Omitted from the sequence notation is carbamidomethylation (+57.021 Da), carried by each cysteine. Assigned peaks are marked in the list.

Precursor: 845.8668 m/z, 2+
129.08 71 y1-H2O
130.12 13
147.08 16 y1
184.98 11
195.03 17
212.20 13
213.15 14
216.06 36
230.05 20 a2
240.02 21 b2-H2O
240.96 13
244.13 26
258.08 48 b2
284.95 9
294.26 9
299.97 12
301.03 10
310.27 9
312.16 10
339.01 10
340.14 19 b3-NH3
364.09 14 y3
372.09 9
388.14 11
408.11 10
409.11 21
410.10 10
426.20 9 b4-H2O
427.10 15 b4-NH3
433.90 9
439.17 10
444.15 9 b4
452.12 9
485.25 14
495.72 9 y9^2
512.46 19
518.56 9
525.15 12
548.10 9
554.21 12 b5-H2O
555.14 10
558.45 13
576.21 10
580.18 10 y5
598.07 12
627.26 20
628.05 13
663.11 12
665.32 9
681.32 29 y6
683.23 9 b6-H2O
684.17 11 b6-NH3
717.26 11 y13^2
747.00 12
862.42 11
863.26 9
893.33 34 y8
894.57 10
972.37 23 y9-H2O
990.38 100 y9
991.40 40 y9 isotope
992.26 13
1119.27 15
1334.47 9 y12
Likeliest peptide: QEVSQEPPDTTDGCK (confident, 99%)
Monoisotopic mass: 1689.7152 Da
Backbone bonds with an ion: 9 of 14
Observed mass: 1689.719 Da

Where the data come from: Source species: Rattus norvegicus. Sample details: material: cortical neuron lysate; time: 7 days in vitro; extract: GST-14-3-3 epsilon pull-down. Peptides were produced with trypsin as the protease. The instrument was Orbitrap Fusion. MS2 resolution: low (0.5 m/z tolerance).